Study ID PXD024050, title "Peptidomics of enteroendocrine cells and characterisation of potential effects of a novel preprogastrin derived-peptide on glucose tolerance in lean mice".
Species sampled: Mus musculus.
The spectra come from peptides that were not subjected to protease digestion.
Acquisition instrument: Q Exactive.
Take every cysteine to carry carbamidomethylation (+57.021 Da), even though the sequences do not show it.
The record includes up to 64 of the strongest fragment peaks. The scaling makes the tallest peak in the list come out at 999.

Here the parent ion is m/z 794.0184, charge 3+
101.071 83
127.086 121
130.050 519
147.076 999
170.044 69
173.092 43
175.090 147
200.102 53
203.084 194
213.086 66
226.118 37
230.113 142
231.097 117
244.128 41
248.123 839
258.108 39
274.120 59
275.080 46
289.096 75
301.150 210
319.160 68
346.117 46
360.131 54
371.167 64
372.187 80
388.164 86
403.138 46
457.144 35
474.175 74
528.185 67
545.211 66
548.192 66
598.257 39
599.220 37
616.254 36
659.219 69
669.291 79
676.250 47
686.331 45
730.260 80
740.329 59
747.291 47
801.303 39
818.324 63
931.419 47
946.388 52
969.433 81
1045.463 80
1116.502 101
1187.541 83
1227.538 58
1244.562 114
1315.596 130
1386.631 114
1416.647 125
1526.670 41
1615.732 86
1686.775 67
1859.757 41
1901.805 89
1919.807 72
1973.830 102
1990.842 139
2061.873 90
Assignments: {"147.076": "y1", "248.123": "y2", "319.160": "y3", "203.084": "b2", "274.120": "b3", "388.164": "b4", "548.192": "b5", "676.250": "b6", "747.291": "b7", "818.324": "b8", "946.388": "b9", "1919.807": "b19", "1990.842": "b20", "2061.873": "b21", "130.050": "y1-NH3", "230.113": "y2-H2O", "231.097": "y2-NH3", "301.150": "y3-H2O", "372.187": "y4-H2O", "969.433": "y11-H2O", "1416.647": "y15-H2O", "1615.732": "y17-H2O", "1686.775": "y18-H2O", "659.219": "b6-NH3", "730.260": "b7-NH3", "801.303": "b8-NH3", "1901.805": "b19-H2O", "1973.830": "b20-NH3", "175.090": "a2", "173.092": "int AT", "200.102": "int QA", "226.118": "int AAT-H2O", "244.128": "int AAT", "275.080": "int NC", "289.096": "int CQ", "346.117": "int ANC", "360.131": "int CQA", "403.138": "int NCQ", "474.175": "int ANCQ", "101.071": "imm Q"}
Match: AMANCQAAQGQYVHTGSSGAAATQ
P(correct): 0.99
Modifications: only the fixed ones | Chemical formula: C95H150N32O36S2 | Calculated mass: 2379.0332 Da | Error: +0.1 ppm | Cleavages seen: 13 of 23 | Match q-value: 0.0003 | From protein: Fructose-bisphosphate aldolase B (Aldob, Q91Y97) | Position in protein: 332-355 | Neutral mass: 2379.033 Da | Stretches of unproven order: A1-M2, G10-G19